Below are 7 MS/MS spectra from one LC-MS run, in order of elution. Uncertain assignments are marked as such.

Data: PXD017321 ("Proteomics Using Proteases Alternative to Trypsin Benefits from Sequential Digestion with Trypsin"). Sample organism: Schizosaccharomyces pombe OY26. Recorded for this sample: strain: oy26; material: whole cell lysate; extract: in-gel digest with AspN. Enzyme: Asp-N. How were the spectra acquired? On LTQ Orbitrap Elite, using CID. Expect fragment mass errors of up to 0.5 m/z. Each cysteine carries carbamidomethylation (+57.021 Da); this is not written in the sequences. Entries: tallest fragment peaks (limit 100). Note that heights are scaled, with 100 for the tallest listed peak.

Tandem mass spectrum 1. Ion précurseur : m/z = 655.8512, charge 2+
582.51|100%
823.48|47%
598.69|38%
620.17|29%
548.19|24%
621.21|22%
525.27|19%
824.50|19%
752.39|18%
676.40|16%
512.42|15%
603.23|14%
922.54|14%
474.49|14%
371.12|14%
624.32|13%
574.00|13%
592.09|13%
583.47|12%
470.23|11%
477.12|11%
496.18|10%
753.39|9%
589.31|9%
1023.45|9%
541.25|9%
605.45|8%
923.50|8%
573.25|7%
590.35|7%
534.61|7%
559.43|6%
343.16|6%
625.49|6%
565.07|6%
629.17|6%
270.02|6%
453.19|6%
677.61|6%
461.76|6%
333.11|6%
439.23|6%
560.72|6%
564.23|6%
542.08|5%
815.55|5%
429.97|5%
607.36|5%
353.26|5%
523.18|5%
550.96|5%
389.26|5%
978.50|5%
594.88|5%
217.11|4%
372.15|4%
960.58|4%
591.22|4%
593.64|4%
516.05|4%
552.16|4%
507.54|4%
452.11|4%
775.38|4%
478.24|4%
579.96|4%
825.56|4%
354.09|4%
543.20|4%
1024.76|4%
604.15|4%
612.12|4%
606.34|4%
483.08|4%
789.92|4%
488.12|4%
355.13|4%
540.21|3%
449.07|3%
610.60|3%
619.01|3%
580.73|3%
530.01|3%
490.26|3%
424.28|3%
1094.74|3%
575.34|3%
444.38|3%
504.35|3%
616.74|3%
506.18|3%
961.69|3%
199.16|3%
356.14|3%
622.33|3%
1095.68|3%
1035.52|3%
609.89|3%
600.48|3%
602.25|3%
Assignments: 333.11 (y3), 496.18 (y4), 624.32 (y5), 752.39 (y6), 823.48 (y7), 922.54 (y8), 1023.45 (y9), 512.42 (y9++), 598.69 (y11++), 217.11 (b2), 389.26 (b4), 488.12 (b5), 815.55 (b8), 978.50 (b9), 1035.52 (b10), 582.51 (b11++), 589.31 (y11-H2O++), 270.02 (b3-H2O), 371.12 (b4-H2O), 470.23 (b5-H2O), 541.25 (b6-H2O), 960.58 (b9-H2O), 625.49 (y5 isotope), 753.39 (y6 isotope), 824.50 (y7 isotope), 923.50 (y8 isotope), 961.69 (b9-H2O isotope)
Best candidate: DTATVAKKYGKE
Reliability: very strong
Other candidates: none close
Theoretical neutral mass: 1309.6878 Da
Mass error: +0.1 ppm
Bonds covered: 11 of 11
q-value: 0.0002
Organism: Schizosaccharomyces pombe

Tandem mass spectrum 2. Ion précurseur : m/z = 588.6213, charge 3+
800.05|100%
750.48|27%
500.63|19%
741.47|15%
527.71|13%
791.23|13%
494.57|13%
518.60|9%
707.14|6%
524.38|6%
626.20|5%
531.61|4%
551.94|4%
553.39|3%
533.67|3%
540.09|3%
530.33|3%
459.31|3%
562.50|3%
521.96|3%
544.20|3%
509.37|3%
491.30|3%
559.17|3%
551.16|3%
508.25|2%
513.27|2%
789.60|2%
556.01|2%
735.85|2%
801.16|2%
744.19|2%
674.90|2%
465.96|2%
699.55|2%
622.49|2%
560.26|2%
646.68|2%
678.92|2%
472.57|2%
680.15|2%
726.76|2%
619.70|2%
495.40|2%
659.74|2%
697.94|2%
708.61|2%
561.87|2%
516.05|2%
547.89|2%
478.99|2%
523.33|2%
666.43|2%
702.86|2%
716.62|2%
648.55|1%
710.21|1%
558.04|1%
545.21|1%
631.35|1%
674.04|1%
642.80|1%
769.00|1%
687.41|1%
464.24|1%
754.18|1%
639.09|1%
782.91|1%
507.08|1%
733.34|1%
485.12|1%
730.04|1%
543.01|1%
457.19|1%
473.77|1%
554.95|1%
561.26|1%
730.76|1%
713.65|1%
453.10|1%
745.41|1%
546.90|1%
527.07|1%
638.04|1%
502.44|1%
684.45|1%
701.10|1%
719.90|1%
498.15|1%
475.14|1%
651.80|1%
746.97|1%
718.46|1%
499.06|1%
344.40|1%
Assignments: 789.60 (y14++), 459.31 (b9++), 750.48 (b14++), 500.63 (b14+++), 800.05 (b15++), 741.47 (b14-H2O++), 791.23 (b15-H2O++ or b15-NH3++)
Best candidate: DAAKNQAAM(ox)NPRNTVF
Reliability: very strong
Other candidates: none close
Theoretical neutral mass: 1762.8421 Da
Mass error: +0.0 ppm
Bonds covered: 4 of 15
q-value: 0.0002
Organism: Schizosaccharomyces pombe

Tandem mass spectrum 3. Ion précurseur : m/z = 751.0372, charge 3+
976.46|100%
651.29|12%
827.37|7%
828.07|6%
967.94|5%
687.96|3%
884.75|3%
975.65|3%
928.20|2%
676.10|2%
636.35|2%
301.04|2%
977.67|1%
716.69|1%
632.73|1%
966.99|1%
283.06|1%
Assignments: 676.10 (y14++), 827.37 (y17++), 976.46 (y20++), 651.29 (y20+++), 301.04 (b3)
Best candidate: DGQPSIFGVSGYSGAGTKPSPKN
Reliability: weak
Other candidates: none close

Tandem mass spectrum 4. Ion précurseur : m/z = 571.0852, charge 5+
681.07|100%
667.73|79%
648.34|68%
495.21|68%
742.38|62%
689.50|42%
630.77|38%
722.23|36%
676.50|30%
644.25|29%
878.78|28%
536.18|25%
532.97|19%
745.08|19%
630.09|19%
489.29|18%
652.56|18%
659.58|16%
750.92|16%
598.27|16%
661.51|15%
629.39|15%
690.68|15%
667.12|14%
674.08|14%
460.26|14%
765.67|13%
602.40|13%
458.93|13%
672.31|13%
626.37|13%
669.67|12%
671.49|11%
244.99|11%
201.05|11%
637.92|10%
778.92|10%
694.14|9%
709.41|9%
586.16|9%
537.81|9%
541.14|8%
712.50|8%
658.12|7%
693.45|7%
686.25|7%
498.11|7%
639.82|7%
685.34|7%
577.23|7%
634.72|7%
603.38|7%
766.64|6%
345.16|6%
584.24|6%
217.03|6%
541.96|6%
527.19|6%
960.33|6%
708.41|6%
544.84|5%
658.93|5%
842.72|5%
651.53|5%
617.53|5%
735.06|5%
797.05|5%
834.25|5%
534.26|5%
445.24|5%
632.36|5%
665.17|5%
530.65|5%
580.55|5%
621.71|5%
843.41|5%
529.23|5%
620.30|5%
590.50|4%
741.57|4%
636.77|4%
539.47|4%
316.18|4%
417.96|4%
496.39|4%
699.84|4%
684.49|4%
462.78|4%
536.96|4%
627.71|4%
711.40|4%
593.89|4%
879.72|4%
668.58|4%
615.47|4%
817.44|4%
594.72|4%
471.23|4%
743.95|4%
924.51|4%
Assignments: 489.29 (y4), 602.40 (y5), 689.50 (y6), 244.99 (b2), 445.24 (b4), 667.73 (b18+++), 750.92 (b20+++), 878.78 (b23+++), 201.05 (y2-H2O), 671.49 (y6-H2O), 672.31 (y6-NH3), 603.38 (y5 isotope), 690.68 (y6 isotope)
Best candidate: DEAESGRIQAKNHLESYAYSLRNSL
Reliability: very strong
Other candidates: none close
Theoretical neutral mass: 2850.3896 Da
Mass error: -0.0 ppm
Bonds covered: 7 of 24
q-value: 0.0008
Organism: Schizosaccharomyces pombe

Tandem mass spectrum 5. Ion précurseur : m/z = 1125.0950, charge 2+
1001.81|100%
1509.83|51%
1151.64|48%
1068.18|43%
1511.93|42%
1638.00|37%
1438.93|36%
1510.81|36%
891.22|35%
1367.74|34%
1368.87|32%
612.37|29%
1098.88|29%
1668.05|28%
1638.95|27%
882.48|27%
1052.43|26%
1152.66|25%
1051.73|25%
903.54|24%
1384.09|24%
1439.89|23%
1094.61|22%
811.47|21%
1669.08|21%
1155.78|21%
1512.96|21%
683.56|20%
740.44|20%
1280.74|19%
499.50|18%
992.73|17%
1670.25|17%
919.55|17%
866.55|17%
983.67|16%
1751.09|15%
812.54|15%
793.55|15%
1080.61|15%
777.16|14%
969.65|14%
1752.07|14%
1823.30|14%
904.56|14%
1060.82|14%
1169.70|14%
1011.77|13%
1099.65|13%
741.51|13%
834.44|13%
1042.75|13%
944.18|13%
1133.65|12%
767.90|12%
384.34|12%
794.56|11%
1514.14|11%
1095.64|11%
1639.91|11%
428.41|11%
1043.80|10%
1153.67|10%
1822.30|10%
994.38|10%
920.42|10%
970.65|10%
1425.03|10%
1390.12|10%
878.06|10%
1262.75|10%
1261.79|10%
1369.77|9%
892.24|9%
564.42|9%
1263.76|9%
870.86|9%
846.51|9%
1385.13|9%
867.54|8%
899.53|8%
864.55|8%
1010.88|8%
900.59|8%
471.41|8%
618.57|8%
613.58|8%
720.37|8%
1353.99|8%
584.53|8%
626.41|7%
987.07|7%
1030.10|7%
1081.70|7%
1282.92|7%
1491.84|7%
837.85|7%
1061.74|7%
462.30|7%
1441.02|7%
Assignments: 866.55 (y8), 1094.61 (y10), 1151.64 (y11), 1280.74 (y12), 1367.74 (y13), 1438.93 (y14), 1509.83 (y15), 1638.00 (y16), 1751.09 (y17), 428.41 (b4), 499.50 (b5), 612.37 (b6), 740.44 (b7), 811.47 (b8), 882.48 (b9), 969.65 (b10), 1098.88 (b11), 1155.78 (b12), 1511.93 (b15), 1668.05 (b17), 891.22 (b18++), 564.42 (y5-H2O), 1133.65 (y11-H2O), 1262.75 (y12-H2O), 1491.84 (y15-H2O), 793.55 (b8-H2O), 864.55 (b9-H2O), 1080.61 (b11-H2O), 471.41 (a5), 584.53 (a6), 867.54 (y8 isotope), 970.65 (b10 isotope), 1095.64 (y10 isotope), 1152.66 (y11 isotope), 1263.76 (y12-H2O isotope), 1368.87 (y13 isotope), 1439.89 (y14 isotope), 1510.81 (y15 isotope), 1512.96 (b15 isotope), 1638.95 (y16 isotope), 1669.08 (b17 isotope), 1752.07 (y17 isotope)
Best candidate: DIKAAIKAASEGPMKGVLGYTE
Reliability: very strong
Other candidates: none close
Theoretical neutral mass: 2248.1773 Da
Mass error: -0.8 ppm
Bonds covered: 13 of 21
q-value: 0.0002

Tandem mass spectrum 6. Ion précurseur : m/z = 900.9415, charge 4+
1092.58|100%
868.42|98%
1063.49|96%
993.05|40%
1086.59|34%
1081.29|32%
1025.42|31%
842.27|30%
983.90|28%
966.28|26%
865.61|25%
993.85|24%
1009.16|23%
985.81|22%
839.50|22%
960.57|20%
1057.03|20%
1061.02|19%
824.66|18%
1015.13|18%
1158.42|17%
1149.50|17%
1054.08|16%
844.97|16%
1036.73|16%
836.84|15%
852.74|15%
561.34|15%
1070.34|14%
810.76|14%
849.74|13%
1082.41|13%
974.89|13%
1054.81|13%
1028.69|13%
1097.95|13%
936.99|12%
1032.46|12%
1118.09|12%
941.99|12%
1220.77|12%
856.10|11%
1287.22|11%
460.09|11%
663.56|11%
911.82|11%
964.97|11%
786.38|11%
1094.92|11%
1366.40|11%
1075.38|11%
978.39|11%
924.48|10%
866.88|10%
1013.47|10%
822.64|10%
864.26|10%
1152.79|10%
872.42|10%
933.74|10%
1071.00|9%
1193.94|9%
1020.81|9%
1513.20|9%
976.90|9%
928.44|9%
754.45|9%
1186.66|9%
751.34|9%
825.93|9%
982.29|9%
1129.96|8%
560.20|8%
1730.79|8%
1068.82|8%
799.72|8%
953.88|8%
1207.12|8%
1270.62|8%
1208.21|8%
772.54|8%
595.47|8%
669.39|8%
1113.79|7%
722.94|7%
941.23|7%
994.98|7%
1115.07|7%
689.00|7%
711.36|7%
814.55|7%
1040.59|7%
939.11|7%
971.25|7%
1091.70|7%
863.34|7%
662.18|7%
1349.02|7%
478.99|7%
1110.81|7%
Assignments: 1091.70 (y11), 663.56 (y13++), 560.20 (b5), 754.45 (b7), 595.47 (b11++), 911.82 (b17++), 1025.42 (b19++), 936.99 (b26+++), 941.23 (b9-NH3)
Best candidate: DSKNDPPM(ox)GCASFTAQVIILNHPGQISAGYSPVL
Reliability: strong
Other candidates: none close
Theoretical neutral mass: 3599.7389 Da
Mass error: -0.5 ppm
Bonds covered: 8 of 33
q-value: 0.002

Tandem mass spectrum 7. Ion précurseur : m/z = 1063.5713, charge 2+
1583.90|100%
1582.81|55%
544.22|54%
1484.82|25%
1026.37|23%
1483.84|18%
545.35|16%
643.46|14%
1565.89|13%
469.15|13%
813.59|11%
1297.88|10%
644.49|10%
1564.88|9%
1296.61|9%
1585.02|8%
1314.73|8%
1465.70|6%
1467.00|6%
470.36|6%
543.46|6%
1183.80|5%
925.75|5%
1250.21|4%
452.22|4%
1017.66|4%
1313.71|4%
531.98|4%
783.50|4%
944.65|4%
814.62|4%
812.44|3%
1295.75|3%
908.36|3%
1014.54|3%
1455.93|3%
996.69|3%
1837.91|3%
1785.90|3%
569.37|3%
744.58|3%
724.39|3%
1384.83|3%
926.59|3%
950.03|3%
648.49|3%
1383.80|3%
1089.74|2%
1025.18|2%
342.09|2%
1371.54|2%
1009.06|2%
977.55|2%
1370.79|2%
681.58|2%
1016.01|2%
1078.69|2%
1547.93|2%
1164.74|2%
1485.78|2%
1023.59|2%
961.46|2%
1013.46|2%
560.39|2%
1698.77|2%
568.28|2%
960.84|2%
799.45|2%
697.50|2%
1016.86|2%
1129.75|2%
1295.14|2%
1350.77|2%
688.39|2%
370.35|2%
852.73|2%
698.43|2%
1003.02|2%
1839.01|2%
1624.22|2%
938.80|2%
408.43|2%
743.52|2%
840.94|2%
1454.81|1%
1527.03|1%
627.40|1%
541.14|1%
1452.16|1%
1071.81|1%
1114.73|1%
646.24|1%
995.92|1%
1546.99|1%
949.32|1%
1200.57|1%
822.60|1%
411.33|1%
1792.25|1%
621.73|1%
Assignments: 643.46 (y7), 813.59 (y9), 1183.80 (y13), 1296.61 (y14), 1383.80 (y15), 1582.81 (y18), 1313.71 (b14), 1370.79 (b15), 1483.84 (b16), 1837.91 (b20), 908.36 (y10-H2O), 1565.89 (y18-NH3), 812.44 (b9-H2O), 1295.75 (b14-H2O), 1465.70 (b16-H2O), 544.22 (y6 or b5), 1564.88 (b17-H2O or y18-H2O), 814.62 (y9 isotope), 1839.01 (b20 isotope)
Best candidate: DILSDGAASLIGSLGLVPSANVG
Reliability: very strong
Other candidates: none close
Theoretical neutral mass: 2125.1267 Da
Mass error: +0.7 ppm
Bonds covered: 8 of 22
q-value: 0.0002
Organism: Schizosaccharomyces pombe